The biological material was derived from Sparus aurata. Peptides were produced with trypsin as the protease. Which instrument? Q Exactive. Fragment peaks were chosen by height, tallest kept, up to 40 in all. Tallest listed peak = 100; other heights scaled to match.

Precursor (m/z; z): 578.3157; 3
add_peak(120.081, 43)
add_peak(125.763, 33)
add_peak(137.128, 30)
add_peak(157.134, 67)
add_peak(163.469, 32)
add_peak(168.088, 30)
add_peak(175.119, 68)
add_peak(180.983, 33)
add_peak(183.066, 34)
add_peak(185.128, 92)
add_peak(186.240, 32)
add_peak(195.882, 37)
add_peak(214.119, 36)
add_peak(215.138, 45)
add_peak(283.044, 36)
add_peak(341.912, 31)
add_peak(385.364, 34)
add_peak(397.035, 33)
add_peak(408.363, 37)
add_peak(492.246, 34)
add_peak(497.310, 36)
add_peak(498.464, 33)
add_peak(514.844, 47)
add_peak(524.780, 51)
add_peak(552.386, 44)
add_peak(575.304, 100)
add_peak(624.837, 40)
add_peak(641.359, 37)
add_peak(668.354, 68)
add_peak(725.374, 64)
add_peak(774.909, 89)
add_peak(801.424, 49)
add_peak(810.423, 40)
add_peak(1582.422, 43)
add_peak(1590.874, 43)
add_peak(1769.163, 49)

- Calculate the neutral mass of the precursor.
  Taking the proton mass 1.00728 off the m/z and then multiplying by 3 gives 1731.925 Da.

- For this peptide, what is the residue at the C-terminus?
  Arginine (R)

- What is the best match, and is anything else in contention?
  * LAVNSVTAGDYTRPLR 99%

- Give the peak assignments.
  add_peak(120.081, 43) unknown
add_peak(125.763, 33) unknown
add_peak(137.128, 30) unknown
add_peak(157.134, 67) a2
add_peak(163.469, 32) unknown
add_peak(168.088, 30) unknown
add_peak(175.119, 68) y1
add_peak(180.983, 33) unknown
add_peak(183.066, 34) unknown
add_peak(185.128, 92) b2
add_peak(186.240, 32) unknown
add_peak(195.882, 37) unknown
add_peak(214.119, 36) int VN
add_peak(215.138, 45) unknown
add_peak(283.044, 36) unknown
add_peak(341.912, 31) unknown
add_peak(385.364, 34) unknown
add_peak(397.035, 33) unknown
add_peak(408.363, 37) unknown
add_peak(492.246, 34) unknown
add_peak(497.310, 36) unknown
add_peak(498.464, 33) unknown
add_peak(514.844, 47) unknown
add_peak(524.780, 51) y9^2
add_peak(552.386, 44) unknown
add_peak(575.304, 100) y10^2
add_peak(624.837, 40) y11^2
add_peak(641.359, 37) unknown
add_peak(668.354, 68) y12^2
add_peak(725.374, 64) y13^2
add_peak(774.909, 89) y14^2
add_peak(801.424, 49) y15-18^2
add_peak(810.423, 40) y15^2
add_peak(1582.422, 43) unknown
add_peak(1590.874, 43) unknown
add_peak(1769.163, 49) unknown

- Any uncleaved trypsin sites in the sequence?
  No site was missed.

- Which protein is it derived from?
  Translin (TSN, A0A671XMP1), residues 154 to 169.

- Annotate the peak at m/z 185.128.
  The identity of the m/z 185.128 peak is b2: the first 2 residues (LA), charge 1+.